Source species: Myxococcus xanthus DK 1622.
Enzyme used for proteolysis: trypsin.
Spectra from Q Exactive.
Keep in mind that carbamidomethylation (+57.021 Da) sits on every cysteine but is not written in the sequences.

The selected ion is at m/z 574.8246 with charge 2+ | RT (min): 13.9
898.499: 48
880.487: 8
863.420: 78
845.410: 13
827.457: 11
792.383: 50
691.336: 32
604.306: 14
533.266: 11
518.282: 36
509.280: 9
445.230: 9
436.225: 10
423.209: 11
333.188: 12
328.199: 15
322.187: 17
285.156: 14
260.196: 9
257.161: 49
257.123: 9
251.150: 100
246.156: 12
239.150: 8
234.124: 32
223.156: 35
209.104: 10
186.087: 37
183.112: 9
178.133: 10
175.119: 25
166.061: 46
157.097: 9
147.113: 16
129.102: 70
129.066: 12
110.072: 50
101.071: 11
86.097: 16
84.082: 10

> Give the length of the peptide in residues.
The peptide is 10 residues long.

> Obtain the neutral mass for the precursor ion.
The expression (m/z − 1.00728) × 2 evaluates to 1147.635 Da.

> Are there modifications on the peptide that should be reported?
No modifications to list.

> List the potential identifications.
1. LHAEVTHTLK (99%)

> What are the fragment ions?
K-NH3 immonium	84.082
L/I immonium	86.097
H immonium	110.072
y1-H2O	129.102
y1	147.113
a2	223.156
b2	251.150
y2	260.196
b3	322.187
b8-H2O++	436.225
b8++	445.230
y9-H2O++	509.280
y9++	518.282
y7	827.457
y8-H2O	880.487
y8	898.499

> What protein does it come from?
Aminopeptidase N (MXAN_5137, Q1D232), residues 33 to 42.

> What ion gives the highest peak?
The peak at m/z 251.150 is assigned to b2, which represents the first 2 residues (LH), charge 1+.